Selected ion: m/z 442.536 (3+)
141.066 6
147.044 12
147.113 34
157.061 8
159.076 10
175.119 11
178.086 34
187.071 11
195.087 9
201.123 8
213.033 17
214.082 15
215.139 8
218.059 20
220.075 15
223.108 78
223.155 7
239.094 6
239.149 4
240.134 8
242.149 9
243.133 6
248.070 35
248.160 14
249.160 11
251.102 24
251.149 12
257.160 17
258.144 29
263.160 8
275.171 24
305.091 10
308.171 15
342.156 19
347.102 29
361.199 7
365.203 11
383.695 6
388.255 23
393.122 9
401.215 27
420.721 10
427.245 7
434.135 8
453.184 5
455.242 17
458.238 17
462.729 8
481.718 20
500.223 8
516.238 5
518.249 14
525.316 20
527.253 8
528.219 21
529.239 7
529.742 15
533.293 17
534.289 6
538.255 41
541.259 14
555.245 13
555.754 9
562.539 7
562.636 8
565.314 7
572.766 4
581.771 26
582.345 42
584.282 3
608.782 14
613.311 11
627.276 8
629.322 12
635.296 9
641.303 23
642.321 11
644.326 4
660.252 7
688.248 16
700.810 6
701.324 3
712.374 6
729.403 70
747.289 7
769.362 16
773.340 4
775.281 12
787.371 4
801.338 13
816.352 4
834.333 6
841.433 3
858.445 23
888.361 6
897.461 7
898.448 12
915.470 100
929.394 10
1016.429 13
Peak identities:
ion	m/z
y1+ +K	147.113
y2+ +Q	275.171
y3+ +I	388.255
y4+ +H	525.316
y4++	263.160
y6+ +FG	729.403
y6++	365.203
y7+ +E	858.445
y8+ +G	915.470
y8++	458.238
y9++ +C(+57.02)	538.255
y10++ +S	581.771
b2+ +YS	251.102
y2-H2O+	257.160
y2-NH3+	258.144
y5-NH3+	565.314
y6-NH3+	712.374
y7-H2O++	420.721
y8-H2O+	897.461
y8-NH3+	898.448
y9-NH3++	529.742
y10-H2O++	572.766
b3-H2O+	393.122
a2+	223.108
internal GE-CO	159.076
internal GE	187.071
internal GH	195.087
internal C(+57.02)G	218.059
internal SC(+57.02)-CO	220.075
internal HI-CO	223.155
internal IQ	242.149
internal SC(+57.02)	248.070
internal HI	251.149
internal SC(+57.02)G	305.091
internal GHI	308.171
internal FGH	342.156
internal C(+57.02)GE	347.102
internal SC(+57.02)GE	434.135
internal FGHI	455.242
Matches:
- YSC(+57.02)GEFGHIQK (high)
Modifications: carbamidomethylation on C3
Formula: C58H84N16O18S
Explained intensity: 56%
Cleavages seen: 9 of 10
Source protein: CCHC-type zinc finger nucleic acid binding protein (CNBP, P62633)
Position in protein: 120-130
Taxon: Homo sapiens

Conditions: This sample is of Homo sapiens origin. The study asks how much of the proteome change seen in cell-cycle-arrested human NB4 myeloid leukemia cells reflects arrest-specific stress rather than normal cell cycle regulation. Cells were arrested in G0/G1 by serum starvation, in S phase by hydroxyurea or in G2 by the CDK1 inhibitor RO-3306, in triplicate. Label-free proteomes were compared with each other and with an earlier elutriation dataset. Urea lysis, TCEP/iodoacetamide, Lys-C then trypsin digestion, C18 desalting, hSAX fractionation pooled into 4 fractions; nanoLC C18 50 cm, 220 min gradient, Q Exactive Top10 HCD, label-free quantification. Experimental condition: strain: NB4; material: cells; medium: RPMI-1640; method: label-free nanoLC-MS/MS, Q Exactive, Top10 HCD. The fragments were produced by HCD.